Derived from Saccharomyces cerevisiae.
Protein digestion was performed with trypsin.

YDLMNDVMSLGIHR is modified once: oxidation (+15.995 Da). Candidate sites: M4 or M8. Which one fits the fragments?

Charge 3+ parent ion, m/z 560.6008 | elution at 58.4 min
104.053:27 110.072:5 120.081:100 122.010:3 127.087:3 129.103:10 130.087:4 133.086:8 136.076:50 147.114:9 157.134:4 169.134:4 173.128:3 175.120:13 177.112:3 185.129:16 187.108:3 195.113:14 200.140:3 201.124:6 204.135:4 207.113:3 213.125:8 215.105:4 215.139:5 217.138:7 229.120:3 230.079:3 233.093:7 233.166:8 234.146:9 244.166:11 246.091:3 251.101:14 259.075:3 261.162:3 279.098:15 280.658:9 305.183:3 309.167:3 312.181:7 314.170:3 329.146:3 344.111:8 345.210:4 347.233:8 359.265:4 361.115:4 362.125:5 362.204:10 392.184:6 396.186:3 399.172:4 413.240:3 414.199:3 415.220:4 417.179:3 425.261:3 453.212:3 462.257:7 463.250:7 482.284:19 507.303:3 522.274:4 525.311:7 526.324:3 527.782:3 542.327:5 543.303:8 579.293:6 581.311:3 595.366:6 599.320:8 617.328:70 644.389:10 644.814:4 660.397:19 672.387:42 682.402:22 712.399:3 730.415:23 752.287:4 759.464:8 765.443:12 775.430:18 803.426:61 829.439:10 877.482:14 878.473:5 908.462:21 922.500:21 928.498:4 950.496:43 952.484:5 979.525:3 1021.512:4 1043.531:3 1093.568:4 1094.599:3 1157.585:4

Ion evidence (y10^2 at 579.293, y7 at 829.439 and y8 at 928.498) fits M8, not M4. Site assignment: M8 (YDLMNDVM(ox)SLGIHR).

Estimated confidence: secure, 99%
Identified fragments:
175.120	y1 +R
312.181	y2 +H
425.261	y3 +I
482.284	y4 +G
595.366	y5 +L
682.402	y6 +S
829.439	y7 +M(ox)
415.220	y7^2
928.498	y8 +V
1043.531	y9 +D
522.274	y9^2
1157.585	y10 +N
579.293	y10^2
644.814	y11^2 +M
279.098	b2 +YD
392.184	b3 +L
752.287	b6 +MND
765.443	y7-CH4SO
251.101	a2
329.146	internal NDV
104.053	imm(M)
110.072	imm(H)
136.076	imm(Y)
Another precursor seems to contribute: RPIASFMFLGPTGTGK/3 at m/z 560.64, with y1 147.114, y2 204.135, y3 305.183, y4 362.204, y5 463.250, y7 617.328, b6 672.387, y8 730.415, b7 803.426, y9 877.482, b8 950.496